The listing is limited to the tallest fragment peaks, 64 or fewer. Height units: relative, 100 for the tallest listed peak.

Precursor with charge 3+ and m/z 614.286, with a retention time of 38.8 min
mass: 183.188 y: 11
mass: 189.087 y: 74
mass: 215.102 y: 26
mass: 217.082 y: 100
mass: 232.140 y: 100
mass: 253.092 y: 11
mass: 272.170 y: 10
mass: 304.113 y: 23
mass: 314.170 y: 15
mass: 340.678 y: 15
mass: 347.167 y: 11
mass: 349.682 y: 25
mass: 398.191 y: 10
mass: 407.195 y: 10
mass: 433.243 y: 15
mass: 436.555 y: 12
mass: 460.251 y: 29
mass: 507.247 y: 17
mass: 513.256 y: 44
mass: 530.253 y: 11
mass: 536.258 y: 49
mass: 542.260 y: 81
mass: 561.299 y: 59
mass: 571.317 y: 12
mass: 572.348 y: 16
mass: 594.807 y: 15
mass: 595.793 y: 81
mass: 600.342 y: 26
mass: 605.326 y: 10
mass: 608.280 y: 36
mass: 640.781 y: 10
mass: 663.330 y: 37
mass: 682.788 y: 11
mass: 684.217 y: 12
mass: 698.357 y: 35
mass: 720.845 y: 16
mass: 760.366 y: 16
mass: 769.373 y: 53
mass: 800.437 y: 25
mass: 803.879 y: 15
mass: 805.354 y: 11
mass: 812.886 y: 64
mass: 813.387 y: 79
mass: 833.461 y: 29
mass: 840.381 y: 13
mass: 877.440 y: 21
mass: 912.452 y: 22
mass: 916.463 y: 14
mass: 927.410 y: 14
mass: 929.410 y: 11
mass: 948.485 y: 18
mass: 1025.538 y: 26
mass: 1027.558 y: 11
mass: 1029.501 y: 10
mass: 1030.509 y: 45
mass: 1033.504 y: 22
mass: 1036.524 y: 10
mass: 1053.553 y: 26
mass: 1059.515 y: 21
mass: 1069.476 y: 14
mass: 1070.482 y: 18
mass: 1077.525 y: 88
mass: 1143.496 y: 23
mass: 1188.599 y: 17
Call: SESPDHYLVDHTLDGR
Est. probability: 99%
Mods: none
Explained intensity: 58%
Protein's organism: Homo sapiens
Observed mass: 1839.836 Da
Residues the ladder does not order: S1-E2, G15-R16
Assigned peaks: 232.140 is y2+ +GR, 347.167 is y3+ +D, 460.251 is y4+ +L, 561.299 is y5+ +T, 698.357 is y6+ +H, 349.682 is y6++, 813.387 is y7+ +D, 407.195 is y7++, 912.452 is y8+ +V, 1025.538 is y9+ +L, 1188.599 is y10+ +Y, 594.807 is y10++, 663.330 is y11++ +H, 720.845 is y12++ +D, 769.373 is y13++ +P, 812.886 is y14++ +S, 542.260 is y14+++, 217.082 is b2+ +SE, 304.113 is b3+ +S, 1143.496 is b10+, 640.781 is b11++ +H, 805.354 is b14++ +TLD, 340.678 is y6-H2O++, 398.191 is y7-H2O++, 760.366 is y13-H2O++, 803.879 is y14-H2O++, 189.087 is a2+, 608.280 is p-H2O+++, 215.102 is internal VD, 253.092 is internal DH

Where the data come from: Species of origin: Homo sapiens. Sample conditions: strain: BT-474; material: cultured breast cancer cells; extract: full proteome, hydrophilic strong anion exchange fractionation; fraction: 24. Fragmentation = HCD.